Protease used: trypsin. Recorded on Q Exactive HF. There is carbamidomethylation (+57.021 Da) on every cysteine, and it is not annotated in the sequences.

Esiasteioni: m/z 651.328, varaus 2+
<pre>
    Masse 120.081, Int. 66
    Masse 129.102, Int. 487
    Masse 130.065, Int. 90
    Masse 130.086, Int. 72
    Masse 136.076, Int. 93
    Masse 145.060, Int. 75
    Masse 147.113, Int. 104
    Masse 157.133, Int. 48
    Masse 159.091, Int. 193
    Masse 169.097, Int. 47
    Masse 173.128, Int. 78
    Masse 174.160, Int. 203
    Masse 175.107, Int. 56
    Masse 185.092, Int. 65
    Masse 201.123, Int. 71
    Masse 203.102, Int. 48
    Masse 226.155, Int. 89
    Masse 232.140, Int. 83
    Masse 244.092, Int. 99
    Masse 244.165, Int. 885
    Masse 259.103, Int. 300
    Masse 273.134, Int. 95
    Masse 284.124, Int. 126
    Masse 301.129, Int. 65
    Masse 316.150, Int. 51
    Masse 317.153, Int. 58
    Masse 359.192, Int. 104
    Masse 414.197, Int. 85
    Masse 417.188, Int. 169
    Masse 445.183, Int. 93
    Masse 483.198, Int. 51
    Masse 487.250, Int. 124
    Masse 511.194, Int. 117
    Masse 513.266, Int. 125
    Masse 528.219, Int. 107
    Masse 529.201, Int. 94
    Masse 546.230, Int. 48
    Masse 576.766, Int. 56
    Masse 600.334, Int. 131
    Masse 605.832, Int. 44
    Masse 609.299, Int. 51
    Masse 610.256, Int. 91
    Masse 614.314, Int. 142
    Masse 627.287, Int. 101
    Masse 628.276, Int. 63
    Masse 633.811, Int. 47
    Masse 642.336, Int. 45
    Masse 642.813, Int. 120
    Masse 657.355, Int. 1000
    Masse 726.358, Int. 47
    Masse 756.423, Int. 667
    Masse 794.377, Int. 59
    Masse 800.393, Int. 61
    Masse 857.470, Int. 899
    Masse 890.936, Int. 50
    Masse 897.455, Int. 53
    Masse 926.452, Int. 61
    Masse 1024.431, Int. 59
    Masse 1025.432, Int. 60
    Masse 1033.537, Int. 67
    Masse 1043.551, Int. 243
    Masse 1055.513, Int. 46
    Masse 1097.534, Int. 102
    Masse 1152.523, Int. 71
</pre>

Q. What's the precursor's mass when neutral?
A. First m/z − 1.00728, then × 2: 1300.641 Da.

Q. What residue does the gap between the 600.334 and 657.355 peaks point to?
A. It works out to 57.021, which fits glycine (G) (residue mass 57.021).

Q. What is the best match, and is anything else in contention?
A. SGNWTVGIQDPK
Reliability: firm, 99%
Next best: none

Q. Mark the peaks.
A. y6 657.355 | y8 857.470 | y2 244.165 | y7 756.423 | y1-H2O 129.102 | b3 259.103 | y9 1043.551 | immonium W 159.091 | a4 417.188 | y5 600.334 | y4 487.250 | prec-NH3 2+ 642.813 | b5-H2O 528.219 | y3 359.192 | y1 147.113 | b6-H2O 627.287 | int. QD 244.092 | int. NW-CO 273.134 | b5-NH3 529.201 | b4 445.183 | y2-H2O 226.155 | int. GIQD 414.197 | int. TV-CO 173.128 | b2 145.060 | y1-NH3 130.086 | int. TV 201.123 | int. NW 301.129 | b6-NH3 628.276 | b5 546.230

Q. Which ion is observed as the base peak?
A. The signal at m/z 657.355 corresponds to y6, namely the last 6 residues (GIQDPK), charge 1+.